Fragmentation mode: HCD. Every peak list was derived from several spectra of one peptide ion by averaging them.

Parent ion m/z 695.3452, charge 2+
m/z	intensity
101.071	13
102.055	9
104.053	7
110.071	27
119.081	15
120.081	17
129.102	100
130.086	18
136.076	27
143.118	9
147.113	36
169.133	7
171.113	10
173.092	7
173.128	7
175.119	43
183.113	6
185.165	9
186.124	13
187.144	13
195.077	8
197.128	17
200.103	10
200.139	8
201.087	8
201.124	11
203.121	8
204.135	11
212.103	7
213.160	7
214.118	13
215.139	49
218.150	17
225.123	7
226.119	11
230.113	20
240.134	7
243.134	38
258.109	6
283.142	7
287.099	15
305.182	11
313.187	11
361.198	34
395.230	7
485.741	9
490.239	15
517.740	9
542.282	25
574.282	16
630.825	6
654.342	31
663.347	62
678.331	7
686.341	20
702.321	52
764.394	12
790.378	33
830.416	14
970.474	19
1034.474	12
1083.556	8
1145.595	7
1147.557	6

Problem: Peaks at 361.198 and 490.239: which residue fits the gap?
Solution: The observed gap, 129.041, agrees with the residue mass of glutamate (E), 129.043.

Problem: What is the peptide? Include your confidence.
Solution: ELLGM[Oxidation]KPDEWR 99%

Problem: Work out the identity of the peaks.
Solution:
102.055: a(1)
104.053: Imm-M
175.119: y(1)
215.139: a(2)
225.123: b(2)-H2O
243.134: b(2)
361.198: y(2)
395.230: b(4)-H2O
485.741: y(8)-CH4SO++
490.239: y(3)
517.740: y(8)++
542.282: y(9)-CH4SO++
574.282: y(9)++
630.825: y(10)++
663.347: p-CH4SO++
686.341: p-H2O++
702.321: y(5)
830.416: y(6)
970.474: y(8)-CH4SO
1034.474: y(8)
1083.556: y(9)-CH4SO
1147.557: y(9)

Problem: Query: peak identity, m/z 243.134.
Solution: Ion: b(2). m/z: 243.134. Corresponds to the first 2 residues (EL), charge 1+.

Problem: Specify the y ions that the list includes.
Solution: y1, y2, y3, y5, y6, y8, y9 and y10.

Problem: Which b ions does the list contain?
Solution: b2.